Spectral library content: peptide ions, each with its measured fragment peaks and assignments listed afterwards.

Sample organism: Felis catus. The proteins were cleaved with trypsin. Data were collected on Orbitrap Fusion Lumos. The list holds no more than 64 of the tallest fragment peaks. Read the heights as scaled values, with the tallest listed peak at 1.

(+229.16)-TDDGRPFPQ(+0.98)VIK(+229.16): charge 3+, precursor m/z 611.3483
101.070 = 0.058; 102.613 = 0.039; 110.005 = 0.043; 110.070 = 0.219; 117.101 = 0.124; 120.080 = 0.206 (immonium F); 133.042 = 0.046; 136.075 = 0.104; 148.450 = 0.052; 155.080 = 0.053;
160.002 = 0.049; 170.983 = 0.044; 175.118 = 0.064; 178.237 = 0.127; 182.626 = 0.059; 201.122 = 0.068; 211.259 = 0.052; 212.689 = 0.058; 230.168 = 0.364 (tag ion); 231.111 = 0.079;
232.109 = 0.203; 234.570 = 0.054; 243.077 = 0.076; 248.179 = 0.151; 252.133 = 0.049; 256.427 = 0.055; 260.104 = 0.513; 268.164 = 0.104; 274.118 = 0.064; 289.355 = 0.053;
321.251 = 0.058; 323.114 = 0.057; 336.272 = 0.058; 343.252 = 0.082; 356.067 = 0.159; 359.170 = 0.071; 361.152 = 0.129; 373.309 = 0.063; 375.165 = 0.073; 376.273 = 1.000 (y_1+);
446.241 = 0.137 (b_2+); 461.253 = 0.069; 489.355 = 0.507 (y_2+); 561.269 = 0.119 (b_3+); 579.361 = 0.289; 588.426 = 0.105 (y_3+); 590.344 = 0.061; 602.439 = 0.277; 636.382 = 0.197 (y_9++); 660.540 = 0.075;
681.860 = 0.073; 693.336 = 0.188; 693.896 = 0.073 (y_10++); 762.466 = 0.436; 774.394 = 0.065 (b_5+); 792.403 = 0.180; 801.934 = 0.091; 802.424 = 0.068; 814.514 = 0.086 (y_5+); 837.451 = 0.244;
863.513 = 0.641; 962.579 = 0.496; 1067.586 = 0.072; 1582.689 = 0.067
Confidence in the match: 0.95

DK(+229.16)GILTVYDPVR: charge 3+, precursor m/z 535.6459
102.055 = 0.112; 110.071 = 0.175; 120.080 = 0.312; 136.075 = 0.199 (immonium Y); 143.117 = 0.103; 173.128 = 0.143; 175.118 = 0.211 (y_1+); 178.236 = 0.514; 201.123 = 0.103; 215.137 = 0.092;
230.169 = 0.417 (tag ion); 248.179 = 0.099; 290.425 = 0.088; 299.061 = 0.156; 308.202 = 0.096; 354.212 = 0.106 (y_3-NH3+); 364.746 = 0.160; 371.239 = 1.000 (y_3+); 376.275 = 0.925; 433.295 = 0.097;
446.309 = 0.085; 447.311 = 0.189; 473.291 = 0.117 (b_2+); 487.308 = 0.125; 489.358 = 0.151; 504.333 = 0.394; 507.310 = 0.109; 516.933 = 0.091; 523.344 = 0.124; 528.372 = 0.126 (internal-K(+229.16)GI);
530.312 = 0.756 (b_3+); 562.360 = 0.150; 569.368 = 0.090; 600.351 = 0.124; 615.402 = 0.324 (a_4+); 617.417 = 0.206; 629.376 = 0.112; 643.395 = 0.484 (b_4+); 649.328 = 0.464 (y_5+); 657.379 = 0.127;
662.313 = 0.167; 667.433 = 0.179; 668.358 = 0.203; 668.434 = 0.187; 669.439 = 0.241; 688.972 = 0.089; 713.447 = 0.088; 723.395 = 0.243; 724.389 = 0.092; 742.461 = 0.157;
745.626 = 0.101; 748.397 = 0.269 (y_6+); 756.477 = 0.114 (b_5+); 762.380 = 0.120; 768.504 = 0.103; 782.447 = 0.097; 812.431 = 0.092; 849.443 = 0.515 (y_7+); 874.464 = 0.157; 876.435 = 0.103;
962.527 = 0.372 (y_8+); 1171.730 = 0.093; 1285.129 = 0.086; 1479.554 = 0.095
Confidence in the match: 0.99

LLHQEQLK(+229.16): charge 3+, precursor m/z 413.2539
101.071 = 0.075 (immonium Q); 102.055 = 0.035 (immonium E); 110.071 = 0.271 (immonium H); 136.075 = 0.184; 155.092 = 0.035; 166.061 = 0.050; 197.128 = 0.048; 199.180 = 0.044 (a_2+); 223.155 = 0.037 (internal-LH-CO); 230.170 = 0.287 (tag ion);
233.091 = 0.026; 234.123 = 0.053; 240.097 = 0.027 (internal-QE-H2O); 241.081 = 0.032; 248.180 = 0.027; 249.098 = 0.043; 251.150 = 0.227 (internal-LH); 258.108 = 0.028 (internal-QE); 266.124 = 0.131 (internal-HQ); 297.173 = 0.044;
319.684 = 0.042; 331.253 = 0.034; 359.248 = 0.029 (y_1-NH3+); 364.233 = 0.151 (b_3+); 367.269 = 0.043; 376.275 = 1.000 (y_1+); 377.156 = 0.057 (internal-HQE-H2O); 379.208 = 0.070 (internal-LHQ); 381.260 = 0.035; 386.259 = 0.028;
395.166 = 0.065 (internal-HQE); 411.238 = 0.037; 420.244 = 0.028; 423.811 = 0.043; 433.296 = 0.039; 471.254 = 0.032; 480.258 = 0.048; 480.823 = 0.024; 481.324 = 0.078; 489.358 = 0.362 (y_2+);
492.291 = 0.071 (b_4+); 497.779 = 0.040 (y_6-NH3++); 508.250 = 0.040 (internal-LHQE); 523.224 = 0.041 (internal-HQEQ); 525.277 = 0.024; 538.337 = 0.029; 538.838 = 0.086; 596.357 = 0.025; 600.390 = 0.185 (y_3-NH3+); 617.416 = 0.042 (y_3+);
621.333 = 0.087 (b_5+); 638.359 = 0.040; 667.393 = 0.070; 668.396 = 0.074; 670.402 = 0.052; 671.401 = 0.067; 711.421 = 0.076; 729.433 = 0.044 (y_4-NH3+); 746.456 = 0.031 (y_4+); 749.391 = 0.029 (b_6+);
840.463 = 0.039; 857.488 = 0.075 (y_5-NH3+); 874.516 = 0.031 (y_5+); 919.539 = 0.026
Confidence in the match: 0.90
Lower-ranked matches: LHLQEQLK(+229.16), 0.05